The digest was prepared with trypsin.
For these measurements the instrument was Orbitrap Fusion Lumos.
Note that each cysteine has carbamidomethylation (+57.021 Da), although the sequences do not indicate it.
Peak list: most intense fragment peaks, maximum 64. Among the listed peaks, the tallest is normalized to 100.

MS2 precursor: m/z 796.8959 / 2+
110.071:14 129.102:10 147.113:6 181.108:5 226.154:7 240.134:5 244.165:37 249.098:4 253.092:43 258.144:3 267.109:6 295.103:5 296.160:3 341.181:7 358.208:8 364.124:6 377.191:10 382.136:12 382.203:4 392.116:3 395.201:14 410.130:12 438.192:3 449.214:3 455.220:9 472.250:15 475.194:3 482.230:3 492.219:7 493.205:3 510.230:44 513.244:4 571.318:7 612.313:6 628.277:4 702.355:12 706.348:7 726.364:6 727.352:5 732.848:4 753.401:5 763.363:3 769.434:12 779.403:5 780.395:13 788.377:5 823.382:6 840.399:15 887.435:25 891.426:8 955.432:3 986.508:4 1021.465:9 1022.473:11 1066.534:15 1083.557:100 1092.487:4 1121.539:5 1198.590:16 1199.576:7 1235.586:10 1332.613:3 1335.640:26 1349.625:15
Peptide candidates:
- KEHDPVGQMVNNPK	high
PTMs: none; Monoisotopic mass: 1591.7777 Da; Precursor error: -0.3 ppm; Observed mass: 1591.777 Da; Order not shown by the fragments: none
What each peak is: imm(H) (110.071); y1-H2O (129.102); y1 (147.113); y2-H2O (226.154); b2-H2O (240.134); y2 (244.165); internal EH-H2O (249.098); internal HD (253.092); b2 (258.144); internal EH (267.109); y3-NH3 (341.181); y3 (358.208); internal EHD-H2O (364.124); b3-H2O (377.191); internal EHD (382.136); b3 (395.201); internal HDPV (449.214); y4-NH3 (455.220); y4 (472.250); b4-H2O (492.219); b4-NH3 (493.205); b4 (510.230); internal PVGQM (513.244); y5 (571.318); internal PVGQMV (612.313); y6 (702.355); b6 (706.348); y13^2+ (732.848); b7 (763.363); p-NH3^2+ (788.377); y8 (887.435); b8 (891.426); y9 (986.508); b9 (1022.473); y10-NH3 (1066.534); y10 (1083.557); b10 (1121.539); y11 (1198.590); b11 (1235.586); b12-NH3 (1332.613); y12 (1335.640); b12 (1349.625)